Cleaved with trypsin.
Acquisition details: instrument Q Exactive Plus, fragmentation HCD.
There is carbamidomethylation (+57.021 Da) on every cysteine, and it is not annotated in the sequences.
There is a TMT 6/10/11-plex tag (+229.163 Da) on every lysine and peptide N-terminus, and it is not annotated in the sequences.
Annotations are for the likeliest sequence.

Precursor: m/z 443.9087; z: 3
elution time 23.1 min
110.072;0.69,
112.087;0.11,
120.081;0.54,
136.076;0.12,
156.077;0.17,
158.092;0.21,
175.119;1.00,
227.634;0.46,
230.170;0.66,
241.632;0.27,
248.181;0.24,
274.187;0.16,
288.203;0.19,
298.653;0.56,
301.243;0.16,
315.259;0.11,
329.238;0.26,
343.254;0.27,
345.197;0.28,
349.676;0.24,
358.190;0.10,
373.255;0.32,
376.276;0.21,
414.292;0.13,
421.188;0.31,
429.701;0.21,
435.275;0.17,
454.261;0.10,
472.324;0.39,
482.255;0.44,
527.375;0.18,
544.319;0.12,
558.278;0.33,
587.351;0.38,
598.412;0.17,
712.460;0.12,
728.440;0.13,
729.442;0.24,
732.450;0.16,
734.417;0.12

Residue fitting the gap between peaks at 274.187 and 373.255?
For a gap of 99.068, the match is valine (V), with residue mass 99.068.

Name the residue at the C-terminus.
R (arginine).

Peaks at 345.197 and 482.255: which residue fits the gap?
Subtraction gives 137.058, which matches the residue mass of histidine (H) (137.059).

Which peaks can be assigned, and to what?
imm(H) at 110.072; imm(R-NH3) at 112.087; imm(F) at 120.081; y1-NH3 at 158.092; y1 at 175.119; tag ion at 230.170; b2++ at 241.632; y2 at 274.187; b3++ at 298.653; b1 at 345.197; y3 at 373.255; b5-NH3++ at 421.188; b5++ at 429.701; a2 at 454.261; y4 at 472.324; b2 at 482.255; y5 at 587.351; y6 at 734.417

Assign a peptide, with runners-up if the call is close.
DHNFDVVVR, very strong

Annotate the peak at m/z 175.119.
Peak m/z 175.119 -> y1: the last residue (R), charge 1+.

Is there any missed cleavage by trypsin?
It has none.